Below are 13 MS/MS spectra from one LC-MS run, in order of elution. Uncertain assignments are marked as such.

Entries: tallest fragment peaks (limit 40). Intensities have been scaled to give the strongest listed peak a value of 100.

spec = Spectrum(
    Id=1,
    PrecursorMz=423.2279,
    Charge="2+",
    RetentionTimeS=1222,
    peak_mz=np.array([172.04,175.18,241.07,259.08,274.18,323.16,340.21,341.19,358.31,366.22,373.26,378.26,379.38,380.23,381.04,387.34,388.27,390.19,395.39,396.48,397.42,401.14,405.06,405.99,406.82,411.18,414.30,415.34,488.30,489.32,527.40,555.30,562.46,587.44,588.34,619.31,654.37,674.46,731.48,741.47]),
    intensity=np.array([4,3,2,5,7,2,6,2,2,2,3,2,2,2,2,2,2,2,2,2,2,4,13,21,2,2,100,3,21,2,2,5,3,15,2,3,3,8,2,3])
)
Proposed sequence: NGSVDVVR
Assignment confidence: confident, 99%
Precursor error: +1.1 ppm | Explained intensity: 70% | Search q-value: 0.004 | Source protein: NHL repeat-containing protein (SAMN02745229_03861, A0A1M6F7A3)
Fragment annotation: 172.04 b2, 175.18 y1, 241.07 b3-H2O, 259.08 b3, 274.18 y2, 340.21 b4-H2O, 358.31 b4, 373.26 y3, 414.30 prec-H2O^2, 488.30 y4, 489.32 y4 iso1, 555.30 b6-NH3, 587.44 y5, 588.34 y5 iso1, 654.37 b7-NH3, 674.46 y6, 731.48 y7

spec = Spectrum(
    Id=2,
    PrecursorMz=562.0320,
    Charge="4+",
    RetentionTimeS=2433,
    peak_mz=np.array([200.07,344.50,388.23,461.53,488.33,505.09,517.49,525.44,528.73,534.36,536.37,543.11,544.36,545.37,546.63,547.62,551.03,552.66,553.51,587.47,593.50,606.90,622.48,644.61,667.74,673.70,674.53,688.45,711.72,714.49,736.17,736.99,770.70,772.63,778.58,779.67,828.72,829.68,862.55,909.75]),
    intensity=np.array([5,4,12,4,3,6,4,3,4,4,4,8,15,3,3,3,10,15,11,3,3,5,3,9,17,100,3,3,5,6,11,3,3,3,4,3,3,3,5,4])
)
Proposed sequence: NISIEKDHFIGTDSPDNSKK
Assignment confidence: fairly confident, 90%
Precursor error: -1.5 ppm | Explained intensity: 51% | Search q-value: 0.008 | Source protein: Ig-like domain (Group 3) (SAMN02745229_03264, A0A1M6C3D4)
Fragment annotation: 200.07 a2, 388.23 y7^2 or y11^3, 543.11 b9^2, 552.66 b15^3, 644.61 y17^3, 673.70 y18^3, 688.45 y6, 736.17 b13^2

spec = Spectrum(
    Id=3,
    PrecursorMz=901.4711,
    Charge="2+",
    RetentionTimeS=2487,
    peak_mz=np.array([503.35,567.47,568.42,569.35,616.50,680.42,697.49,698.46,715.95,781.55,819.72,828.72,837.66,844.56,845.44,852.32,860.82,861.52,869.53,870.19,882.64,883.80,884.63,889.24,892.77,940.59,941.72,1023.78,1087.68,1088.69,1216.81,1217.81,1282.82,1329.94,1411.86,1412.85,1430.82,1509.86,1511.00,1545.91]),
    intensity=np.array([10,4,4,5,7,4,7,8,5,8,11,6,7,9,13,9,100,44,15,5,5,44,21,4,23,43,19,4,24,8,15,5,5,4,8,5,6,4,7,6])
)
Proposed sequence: QKDTLEM(+15.99)PNLIEVQK
Assignment confidence: confident, 99%
Precursor error: -0.8 ppm | Explained intensity: 47% | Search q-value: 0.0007 | Source protein: DNA-directed RNA polymerase subunit beta (rpoB, A0A1M5ZRY5)
Fragment annotation: 503.35 y4, 568.42 b5-H2O, 569.35 b5-NH3, 616.50 y5, 697.49 b6-H2O, 698.46 b6-NH3, 715.95 y12^2, 819.72 b14-H2O^2, 837.66 y14^2, 844.56 b7-H2O, 845.44 b7-NH3, 892.77 prec-H2O^2, 940.59 y8, 941.72 y8 iso1, 1087.68 y9, 1088.69 y9 iso1, 1216.81 y10, 1217.81 y10 iso1, 1282.82 b11-NH3, 1329.94 y11, 1411.86 b12-NH3, 1430.82 y12, 1509.86 b13-H2O, 1545.91 y13

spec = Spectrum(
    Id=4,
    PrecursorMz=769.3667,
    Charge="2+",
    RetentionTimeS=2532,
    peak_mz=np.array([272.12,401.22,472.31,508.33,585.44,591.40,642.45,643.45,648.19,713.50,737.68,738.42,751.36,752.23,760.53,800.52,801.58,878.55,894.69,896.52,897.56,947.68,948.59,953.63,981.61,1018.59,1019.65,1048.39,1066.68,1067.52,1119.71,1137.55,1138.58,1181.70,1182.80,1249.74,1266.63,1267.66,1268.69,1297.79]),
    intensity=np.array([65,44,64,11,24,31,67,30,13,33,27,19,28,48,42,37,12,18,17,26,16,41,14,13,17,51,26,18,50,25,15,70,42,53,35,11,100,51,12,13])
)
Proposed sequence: GDAIYAM(+15.99)SAGIAEPR
Assignment confidence: confident, 99%
Precursor error: -3.5 ppm | Explained intensity: 85% | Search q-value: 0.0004 | Source protein: ABC-type glycerol-3-phosphate transport system, substrate-binding protein (SAMN02745229_03866, A0A1M6F844)
Fragment annotation: 272.12 y2, 401.22 y3, 472.31 y4, 585.44 y5, 591.40 b6, 642.45 y6, 643.45 y6 iso1, 648.19 y12^2, 713.50 y7, 738.42 b7, 760.53 prec-H2O^2, 800.52 y8, 801.58 y8 iso1, 878.55 b9-H2O, 896.52 b9, 897.56 b9 iso1, 947.68 y9, 948.59 y9 iso1, 953.63 b10, 1018.59 y10, 1019.65 y10 iso1, 1066.68 b11, 1067.52 b11 iso1, 1119.71 b12-H2O, 1137.55 b12, 1138.58 b12 iso1, 1181.70 y11, 1182.80 y11 iso1, 1266.63 b13, 1267.66 b13 iso1

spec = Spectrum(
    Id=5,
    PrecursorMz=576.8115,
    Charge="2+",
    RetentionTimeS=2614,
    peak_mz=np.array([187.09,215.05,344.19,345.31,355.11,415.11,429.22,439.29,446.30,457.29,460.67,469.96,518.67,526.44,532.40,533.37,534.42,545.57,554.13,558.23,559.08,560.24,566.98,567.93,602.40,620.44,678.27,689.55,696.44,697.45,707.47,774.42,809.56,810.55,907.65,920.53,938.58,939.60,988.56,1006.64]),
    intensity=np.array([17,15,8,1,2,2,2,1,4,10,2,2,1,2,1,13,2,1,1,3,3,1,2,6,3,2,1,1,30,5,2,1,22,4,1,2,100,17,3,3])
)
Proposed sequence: TIELYSEAVK
Assignment confidence: confident, 99%
Precursor error: +0.9 ppm | Explained intensity: 89% | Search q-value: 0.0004 | Source protein: Phosphoglycerate kinase (pgk, A0A1M6EF15)
Fragment annotation: 187.09 a2, 215.05 b2, 344.19 b3, 446.30 y4, 457.29 b4, 533.37 y5, 534.42 y5 iso1, 567.93 prec-H2O^2, 602.40 b5-H2O, 620.44 b5, 696.44 y6, 697.45 y6 iso1, 707.47 b6, 809.56 y7, 810.55 y7 iso1, 938.58 y8, 939.60 y8 iso1, 988.56 b9-H2O, 1006.64 b9

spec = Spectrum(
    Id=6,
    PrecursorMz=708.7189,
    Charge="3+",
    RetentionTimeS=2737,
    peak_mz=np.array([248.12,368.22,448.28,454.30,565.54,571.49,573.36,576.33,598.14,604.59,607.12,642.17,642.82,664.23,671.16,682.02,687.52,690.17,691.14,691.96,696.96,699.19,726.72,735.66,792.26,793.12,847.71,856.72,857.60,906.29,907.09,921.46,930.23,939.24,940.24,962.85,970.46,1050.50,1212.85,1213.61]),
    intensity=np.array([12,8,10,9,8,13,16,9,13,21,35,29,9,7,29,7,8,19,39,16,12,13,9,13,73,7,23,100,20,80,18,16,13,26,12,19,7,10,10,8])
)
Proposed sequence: EAIVEIEKPEDAVKPVETK
Assignment confidence: confident, 99%
Precursor error: -0.6 ppm | Explained intensity: 60% | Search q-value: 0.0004 | Source protein: Preprotein translocase subunit YajC (SAMN02745229_00039, A0A1M5PMS9)
Fragment annotation: 248.12 y2, 571.49 y15^3, 573.36 y5, 604.59 y16^3, 607.12 y11^2, 642.17 y17^3, 671.16 y12^2, 735.66 y13^2, 792.26 y14^2, 856.72 y15^2, 906.29 y16^2, 930.23 b17-H2O^2, 939.24 b17^2, 962.85 y17^2, 1212.85 y11

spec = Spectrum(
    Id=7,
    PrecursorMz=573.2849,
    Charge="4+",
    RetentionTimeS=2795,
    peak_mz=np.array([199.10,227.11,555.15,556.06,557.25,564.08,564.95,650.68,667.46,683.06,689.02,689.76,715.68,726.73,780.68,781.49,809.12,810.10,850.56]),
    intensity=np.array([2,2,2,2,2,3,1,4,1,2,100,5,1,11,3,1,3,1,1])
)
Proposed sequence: LIDAM(+15.99)EHPEKPEYANFTIR
Assignment confidence: fairly confident, 90%
Precursor error: +0.2 ppm | Explained intensity: 79% | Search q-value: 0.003 | Source protein: Formate acetyltransferase (SAMN02745229_02783, A0A1M5ZWD1)
Fragment annotation: 199.10 a2, 556.06 y9^2, 689.02 y17^3, 726.73 y18^3

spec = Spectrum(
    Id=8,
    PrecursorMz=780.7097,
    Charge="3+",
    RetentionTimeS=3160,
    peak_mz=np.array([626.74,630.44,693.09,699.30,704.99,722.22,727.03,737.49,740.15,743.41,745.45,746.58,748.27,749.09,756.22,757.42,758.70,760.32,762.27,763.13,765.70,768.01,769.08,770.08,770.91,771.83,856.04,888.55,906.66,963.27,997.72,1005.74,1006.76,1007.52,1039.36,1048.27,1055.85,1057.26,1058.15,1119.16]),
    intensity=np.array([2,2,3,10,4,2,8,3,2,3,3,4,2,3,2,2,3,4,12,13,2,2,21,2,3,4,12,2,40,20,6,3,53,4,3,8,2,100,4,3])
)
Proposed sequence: NLTSLTEEVTTSSVSEDDRTR
Assignment confidence: fairly confident, 90%
Precursor error: -0.7 ppm | Explained intensity: 64% | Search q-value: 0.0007 | Source protein: YidC/Oxa1 family membrane protein insertase (SAMN02745229_03285, A0A1M6C5X2)
Fragment annotation: 626.74 y11^2, 630.44 b6, 727.03 y13^2, 856.04 y15^2, 906.66 y16^2, 963.27 y17^2, 1006.76 y18^2, 1048.27 y19-H2O^2, 1057.26 y19^2

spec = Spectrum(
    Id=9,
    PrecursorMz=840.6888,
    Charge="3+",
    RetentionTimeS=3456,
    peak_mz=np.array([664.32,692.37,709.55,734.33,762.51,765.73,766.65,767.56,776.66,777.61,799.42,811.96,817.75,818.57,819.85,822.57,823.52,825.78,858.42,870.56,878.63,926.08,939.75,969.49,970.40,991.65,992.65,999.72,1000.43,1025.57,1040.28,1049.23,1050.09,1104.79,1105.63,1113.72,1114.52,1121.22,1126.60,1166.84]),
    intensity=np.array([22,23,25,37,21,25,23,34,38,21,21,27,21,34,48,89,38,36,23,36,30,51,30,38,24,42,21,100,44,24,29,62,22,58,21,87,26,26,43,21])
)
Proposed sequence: M(+15.99)FEVFEDDAHTGGVVYDSDSQR
Assignment confidence: fairly confident, 90%
Precursor error: -4.0 ppm | Explained intensity: 34% | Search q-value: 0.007 | Source protein: Type VII secretion protein EssC, C-terminal domain-containing protein (SAMN02745229_00377, A0A1M5SRS4)
Fragment annotation: 776.66 b14^2, 799.42 b6, 825.78 b15^2, 870.56 y7, 926.08 y17^2, 969.49 y8, 970.40 y8 iso1, 999.72 y18^2, 1049.23 y19^2, 1113.72 y20^2

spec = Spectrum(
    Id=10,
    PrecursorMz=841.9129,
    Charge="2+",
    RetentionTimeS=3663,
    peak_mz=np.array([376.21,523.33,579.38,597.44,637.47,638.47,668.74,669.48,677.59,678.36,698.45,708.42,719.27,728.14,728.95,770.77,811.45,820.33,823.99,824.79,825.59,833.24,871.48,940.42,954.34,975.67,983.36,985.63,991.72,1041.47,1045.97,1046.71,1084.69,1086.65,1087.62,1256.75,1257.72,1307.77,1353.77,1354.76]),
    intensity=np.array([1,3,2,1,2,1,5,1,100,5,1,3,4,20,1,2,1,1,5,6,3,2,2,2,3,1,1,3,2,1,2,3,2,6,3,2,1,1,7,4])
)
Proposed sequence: DLTPGLTNYANFSNR
Assignment confidence: confident, 99%
Precursor error: +3.1 ppm | Explained intensity: 74% | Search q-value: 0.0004 | Source protein: YidC/Oxa1 family membrane protein insertase (SAMN02745229_03285, A0A1M6C5X2)
Fragment annotation: 523.33 y4, 597.44 b6, 637.47 y5, 638.47 y5 iso1, 677.59 y12^2, 698.45 b7, 708.42 y6, 728.14 y13^2, 871.48 y7, 985.63 y8, 1046.71 b10, 1086.65 y9, 1087.62 y9 iso1, 1307.77 b12, 1353.77 y12, 1354.76 y12 iso1

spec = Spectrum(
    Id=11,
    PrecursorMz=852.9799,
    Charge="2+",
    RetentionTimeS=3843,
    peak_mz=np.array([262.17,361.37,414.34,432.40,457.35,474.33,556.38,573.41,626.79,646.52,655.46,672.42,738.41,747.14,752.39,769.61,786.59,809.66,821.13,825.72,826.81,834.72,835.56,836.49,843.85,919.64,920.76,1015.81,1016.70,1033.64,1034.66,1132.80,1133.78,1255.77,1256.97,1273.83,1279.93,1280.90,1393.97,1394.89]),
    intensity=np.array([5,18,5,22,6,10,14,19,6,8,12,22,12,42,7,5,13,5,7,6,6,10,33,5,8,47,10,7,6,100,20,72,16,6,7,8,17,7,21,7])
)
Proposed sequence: LVVNFVNGDTTIATIK
Assignment confidence: confident, 99%
Precursor error: -0.3 ppm | Explained intensity: 81% | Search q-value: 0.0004 | Source protein: Listeria/Bacterioides repeat-containing protein (SAMN02745229_03511, A0A1M6DFM6)
Fragment annotation: 361.37 y3, 414.34 y4-H2O, 432.40 y4, 556.38 b5-NH3, 573.41 b5, 646.52 y6, 655.46 b6-NH3, 672.42 b6, 747.14 y14^2, 769.61 b7-NH3, 786.59 b7, 825.72 b8-H2O, 843.85 prec-H2O^2, 919.64 y9, 920.76 y9 iso1, 1015.81 y10-H2O, 1033.64 y10, 1034.66 y10 iso1, 1132.80 y11, 1133.78 y11 iso1, 1255.77 b12-H2O, 1273.83 b12, 1279.93 y12, 1280.90 y12 iso1, 1393.97 y13, 1394.89 y13 iso1

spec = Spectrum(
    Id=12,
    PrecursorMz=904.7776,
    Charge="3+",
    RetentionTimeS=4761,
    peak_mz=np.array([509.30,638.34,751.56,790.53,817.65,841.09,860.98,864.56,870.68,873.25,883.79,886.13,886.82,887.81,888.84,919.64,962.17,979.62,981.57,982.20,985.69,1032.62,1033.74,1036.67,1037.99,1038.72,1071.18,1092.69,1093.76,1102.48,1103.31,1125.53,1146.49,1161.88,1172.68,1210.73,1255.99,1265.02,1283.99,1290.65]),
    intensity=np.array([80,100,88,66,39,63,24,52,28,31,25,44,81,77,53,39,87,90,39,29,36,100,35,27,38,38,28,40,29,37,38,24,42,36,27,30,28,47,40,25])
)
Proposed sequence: ALYDLDVEIEENSELDLLESFQK
Assignment confidence: confident, 99%
Precursor error: +1.6 ppm | Explained intensity: 63% | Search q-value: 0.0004
Fragment annotation: 509.30 y4, 638.34 y5, 751.56 y6, 790.53 b7, 841.09 y14^2, 864.56 y7, 919.64 b8, 962.17 y16^2, 979.62 y8, 981.57 b17^2, 1032.62 b9, 1033.74 b9 iso1, 1037.99 b18^2, 1092.69 y9, 1093.76 y9 iso1, 1102.48 b19^2, 1125.53 y19^2, 1146.49 b20^2, 1255.99 y21-H2O^2 or y21-NH3^2, 1265.02 y21^2, 1283.99 b22^2, 1290.65 b11

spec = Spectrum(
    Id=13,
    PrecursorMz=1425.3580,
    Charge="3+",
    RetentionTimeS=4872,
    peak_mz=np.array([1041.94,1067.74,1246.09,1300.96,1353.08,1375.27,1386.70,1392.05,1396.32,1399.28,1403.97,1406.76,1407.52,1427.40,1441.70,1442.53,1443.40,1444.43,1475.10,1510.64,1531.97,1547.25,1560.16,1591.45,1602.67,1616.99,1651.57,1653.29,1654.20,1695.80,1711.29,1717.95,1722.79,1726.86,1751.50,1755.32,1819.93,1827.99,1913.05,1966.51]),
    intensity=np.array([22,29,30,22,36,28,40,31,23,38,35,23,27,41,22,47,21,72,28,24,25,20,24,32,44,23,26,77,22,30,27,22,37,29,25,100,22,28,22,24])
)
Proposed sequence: ISSYGEEGFTGELDVTVEFTFTDNNELVIEYLATTNKK
Assignment confidence: tentative, 60%
Fragment annotation: 1067.74 y9, 1246.09 y21^2, 1441.70 b26^2, 1602.67 y28^2, 1653.29 y29^2, 1726.86 y30^2, 1755.32 y31^2

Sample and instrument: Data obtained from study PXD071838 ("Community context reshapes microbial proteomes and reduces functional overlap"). The proteins had been digested by trypsin. Ions fragmented via CID. MS2 resolution: low (0.5 m/z tolerance).